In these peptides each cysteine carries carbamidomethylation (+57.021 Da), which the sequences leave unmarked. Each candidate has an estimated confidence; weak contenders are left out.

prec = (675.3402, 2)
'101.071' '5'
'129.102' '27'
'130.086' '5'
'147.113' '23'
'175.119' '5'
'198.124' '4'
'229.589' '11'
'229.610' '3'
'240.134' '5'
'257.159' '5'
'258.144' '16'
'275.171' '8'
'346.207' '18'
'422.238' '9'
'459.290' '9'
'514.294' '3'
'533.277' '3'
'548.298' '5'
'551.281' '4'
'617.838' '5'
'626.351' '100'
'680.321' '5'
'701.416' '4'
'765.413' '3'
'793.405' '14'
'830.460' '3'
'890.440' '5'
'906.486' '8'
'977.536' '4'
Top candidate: [Gln->pyro-Glu]-QLS[Phospho]KEEILAQK
P(correct): 99%
Mods: cyclisation to pyroglutamate on the N-terminus and phosphorylation on S3
Formula: C56H97N14O22P
Monoisotopic mass: 1348.6639 Da
Mass error: +1.4 ppm
Explained intensity: 85%
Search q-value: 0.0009
Protein's organism: Caenorhabditis elegans
Observed mass: 1348.666 Da
Residues whose order the peaks leave open: Q1-K4, E6-I7
Matched peaks:
| m/z | ion |
|---|---|
| 101.071 | imm Q |
| 129.102 | y1-H2O |
| 130.086 | y1-NH3 |
| 147.113 | y1 |
| 257.159 | y2-H2O |
| 258.144 | y2-NH3 |
| 275.171 | y2 |
| 346.207 | y3 |
| 422.238 | b4-H3PO4 |
| 459.290 | y4 |
| 514.294 | y9-H3PO4^2 |
| 551.281 | b5-H3PO4 |
| 626.351 | precursor-H3PO4^2 |
| 680.321 | b6-H3PO4 |
| 701.416 | y6 |
| 793.405 | b7-H3PO4 |
| 830.460 | y7 |
| 906.486 | b8-H3PO4 |
| 977.536 | b9-H3PO4 |

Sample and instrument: Organism(s): Caenorhabditis elegans. Sample conditions: material: whole animals, neuronal proteins labelled by TurboID; genotype: pan-neuronal pkc-1(A160E) gain of function; pan-neuronal TurboID; time: young adult; extract: streptavidin-enriched proteins, phosphopeptides. Enzymatic digestion was performed using trypsin. Acquisition: HCD on Q Exactive HF.